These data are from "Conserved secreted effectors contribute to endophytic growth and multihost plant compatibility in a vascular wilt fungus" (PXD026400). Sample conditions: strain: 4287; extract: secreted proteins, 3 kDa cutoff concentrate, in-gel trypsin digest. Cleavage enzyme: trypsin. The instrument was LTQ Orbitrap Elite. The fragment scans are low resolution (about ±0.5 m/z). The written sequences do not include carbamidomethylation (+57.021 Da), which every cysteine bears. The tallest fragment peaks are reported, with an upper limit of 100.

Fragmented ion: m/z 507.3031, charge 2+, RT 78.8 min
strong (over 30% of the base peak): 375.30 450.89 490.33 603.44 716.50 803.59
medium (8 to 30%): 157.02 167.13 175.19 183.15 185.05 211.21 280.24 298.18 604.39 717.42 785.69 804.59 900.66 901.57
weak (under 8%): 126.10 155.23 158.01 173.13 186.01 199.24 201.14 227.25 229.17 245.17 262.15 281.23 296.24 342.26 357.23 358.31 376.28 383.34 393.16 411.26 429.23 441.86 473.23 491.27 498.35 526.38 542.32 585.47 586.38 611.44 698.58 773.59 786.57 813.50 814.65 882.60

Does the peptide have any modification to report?
No, none to report.

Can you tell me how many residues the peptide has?
It contains 9 residues.

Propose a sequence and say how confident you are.
LPSLLDISR
Confidence: 0.99
Not ruled out: none in contention

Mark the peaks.
175.19,y1
262.15,y2
375.30,y3
490.33,y4
603.44,y5
716.50,y6
803.59,y7
900.66,y8
450.89,y8²⁺
211.21,b2
298.18,b3
411.26,b4
245.17,y2-NH3
357.23,y3-H2O
358.31,y3-NH3
473.23,y4-NH3
441.86,y8-H2O²⁺
280.24,b3-H2O
183.15,a2
383.34,a4
376.28,y3 13C
491.27,y4 13C
604.39,y5 13C
717.42,y6 13C
804.59,y7 13C
901.57,y8 13C